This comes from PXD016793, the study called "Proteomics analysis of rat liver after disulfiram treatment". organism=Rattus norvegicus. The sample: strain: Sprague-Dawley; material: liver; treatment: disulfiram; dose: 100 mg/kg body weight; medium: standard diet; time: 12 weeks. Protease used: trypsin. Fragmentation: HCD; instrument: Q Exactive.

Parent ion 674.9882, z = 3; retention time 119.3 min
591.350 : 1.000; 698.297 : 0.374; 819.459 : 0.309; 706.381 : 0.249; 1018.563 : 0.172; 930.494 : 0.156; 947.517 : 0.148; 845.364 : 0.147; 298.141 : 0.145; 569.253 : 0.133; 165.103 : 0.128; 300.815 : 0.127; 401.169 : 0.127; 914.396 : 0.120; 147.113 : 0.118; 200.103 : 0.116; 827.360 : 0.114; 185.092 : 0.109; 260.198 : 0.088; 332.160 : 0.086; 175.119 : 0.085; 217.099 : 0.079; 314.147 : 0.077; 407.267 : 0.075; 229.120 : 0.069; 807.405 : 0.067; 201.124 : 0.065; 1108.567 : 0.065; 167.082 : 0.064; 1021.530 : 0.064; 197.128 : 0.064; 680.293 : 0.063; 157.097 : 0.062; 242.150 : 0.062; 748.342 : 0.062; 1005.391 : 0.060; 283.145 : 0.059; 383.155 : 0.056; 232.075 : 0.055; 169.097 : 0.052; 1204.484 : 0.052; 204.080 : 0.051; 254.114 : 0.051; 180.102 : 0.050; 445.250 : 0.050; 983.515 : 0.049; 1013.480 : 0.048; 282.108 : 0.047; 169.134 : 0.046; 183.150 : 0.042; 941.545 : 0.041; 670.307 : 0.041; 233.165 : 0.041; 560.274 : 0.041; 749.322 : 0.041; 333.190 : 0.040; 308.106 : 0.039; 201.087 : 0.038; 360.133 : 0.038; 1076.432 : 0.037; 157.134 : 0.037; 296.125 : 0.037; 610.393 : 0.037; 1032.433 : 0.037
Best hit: SPSEPAEFC[Carbamidomethyl]AQLDPSFIK
Reliability: very likely
Chemical formula: C90H135N21O30S
Matched intensity: 75%
Bonds covered: 13 of 17
Taxon: Rattus norvegicus
Measured neutral mass: 2021.943 Da
Peak assignments: 147.11 (y1); 157.10 (a2); 167.08 (b2-H2O); 169.10 (internal-PA); 185.09 (b2); 200.10 (internal-AQ); 201.09 (internal-AE); 201.12 (internal-LD-CO); 204.08 (internal-C[Carbamidomethyl]A-CO); 229.12 (internal-LD); 232.08 (internal-C[Carbamidomethyl]A); 242.15 (internal-QL); 254.11 (b3-H2O); 260.20 (y2); 298.14 (internal-EPA); 308.11 (internal-FC[Carbamidomethyl]); 314.15 (internal-PSF-H2O); 332.16 (internal-PSF); 360.13 (internal-C[Carbamidomethyl]AQ); 383.16 (b4-H2O); 401.17 (b4); 407.27 (y3); 569.25 (b6); 591.35 (y5); 670.31 (a7); 680.29 (b7-H2O); 698.30 (b7); 706.38 (y6); 819.46 (y7); 827.36 (b8-H2O); 845.36 (b8); 930.49 (y8-NH3); 947.52 (y8); 1005.39 (b9); 1018.56 (y9); 1076.43 (b10); 1204.48 (b11)